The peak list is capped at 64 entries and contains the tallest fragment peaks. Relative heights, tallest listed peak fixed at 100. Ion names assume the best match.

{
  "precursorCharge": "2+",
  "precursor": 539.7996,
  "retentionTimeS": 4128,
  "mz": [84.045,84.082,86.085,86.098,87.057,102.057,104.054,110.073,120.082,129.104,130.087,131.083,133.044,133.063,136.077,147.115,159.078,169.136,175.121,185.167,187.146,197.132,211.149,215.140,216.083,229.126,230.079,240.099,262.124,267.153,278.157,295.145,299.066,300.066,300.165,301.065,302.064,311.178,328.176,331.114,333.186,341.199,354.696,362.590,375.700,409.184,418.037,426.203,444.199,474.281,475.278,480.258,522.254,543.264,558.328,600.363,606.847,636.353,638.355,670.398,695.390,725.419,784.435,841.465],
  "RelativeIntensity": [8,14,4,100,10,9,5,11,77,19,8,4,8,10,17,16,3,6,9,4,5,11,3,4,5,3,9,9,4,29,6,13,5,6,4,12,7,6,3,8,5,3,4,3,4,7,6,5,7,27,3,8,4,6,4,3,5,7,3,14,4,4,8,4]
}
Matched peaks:
- y(1), 147.115
- y(2), 278.157
- y(4), 474.281
- y(6), 670.398
- y(7), 784.435
- b(2), 295.145
- b(3), 409.184
- y(1)-18, 129.104
- y(1)-17, 130.087
- y(4)-17^2, 229.126
- a(2), 267.153
- imm(K-17), 84.082
- imm(N), 87.057
- imm(M), 104.054
- imm(F), 120.082
Best hit: FFNPVPVMK
Posterior probability: 95%
Mods: none
Molecular formula: C53H79N11O11S
Calculated mass: 1077.5681 Da
Error: +15.3 ppm
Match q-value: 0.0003
From protein: Hydroxyacyl-coenzyme A dehydrogenase, mitochondrial (HADH, Q16836)
Position in protein: 171-179
Protein's organism: Homo sapiens
Measured neutral mass: 1077.585 Da
Peptide ends: one end was not made by the enzyme

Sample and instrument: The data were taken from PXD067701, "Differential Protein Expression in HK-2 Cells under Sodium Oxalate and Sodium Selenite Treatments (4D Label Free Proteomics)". The sample is from Homo sapiens. Recorded for this sample: strain: HK-2; material: cells; treatment: sodium oxalate. The peptides come from proteins digested with trypsin. Precursors were fragmented using HCD; instrument: Q Exactive.